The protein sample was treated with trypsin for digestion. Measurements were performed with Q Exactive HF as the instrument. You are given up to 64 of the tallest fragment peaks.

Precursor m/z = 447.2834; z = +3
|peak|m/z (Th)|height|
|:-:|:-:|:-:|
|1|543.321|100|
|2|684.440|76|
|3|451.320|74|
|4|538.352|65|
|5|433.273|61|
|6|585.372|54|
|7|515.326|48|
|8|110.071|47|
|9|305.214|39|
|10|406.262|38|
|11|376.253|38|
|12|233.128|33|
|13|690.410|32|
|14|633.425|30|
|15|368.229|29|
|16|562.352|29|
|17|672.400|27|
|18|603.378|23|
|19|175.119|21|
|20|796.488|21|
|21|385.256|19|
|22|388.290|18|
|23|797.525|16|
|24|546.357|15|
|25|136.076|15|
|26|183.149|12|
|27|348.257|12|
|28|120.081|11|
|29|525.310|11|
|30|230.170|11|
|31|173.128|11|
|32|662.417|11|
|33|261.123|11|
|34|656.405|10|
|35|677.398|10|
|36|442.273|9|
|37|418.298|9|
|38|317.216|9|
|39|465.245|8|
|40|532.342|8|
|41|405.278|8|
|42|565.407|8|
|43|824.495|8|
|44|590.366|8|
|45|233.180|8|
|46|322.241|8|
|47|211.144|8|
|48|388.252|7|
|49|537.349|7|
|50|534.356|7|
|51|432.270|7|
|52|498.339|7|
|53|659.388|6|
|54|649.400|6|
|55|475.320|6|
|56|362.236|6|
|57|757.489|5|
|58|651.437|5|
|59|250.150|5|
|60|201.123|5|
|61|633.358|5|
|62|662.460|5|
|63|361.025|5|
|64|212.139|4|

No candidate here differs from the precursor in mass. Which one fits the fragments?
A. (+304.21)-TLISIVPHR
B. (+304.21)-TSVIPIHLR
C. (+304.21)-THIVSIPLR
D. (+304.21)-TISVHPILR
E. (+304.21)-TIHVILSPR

Answer: C

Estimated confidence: very strong
Ions assigned: 175.119 is y1 +R, 385.256 is y3 +PL, 498.339 is y4 +I, 585.372 is y5 +S, 684.440 is y6 +V, 797.525 is y7 +I, 406.262 is b1 +(+304.21)-T, 543.321 is b2 +H, 656.405 is b3 +I, 368.229 is y3-NH3, 525.310 is b2-H2O, 824.495 is b5-H2O, 515.326 is a2, 110.071 is imm(H), 305.214 is whole tag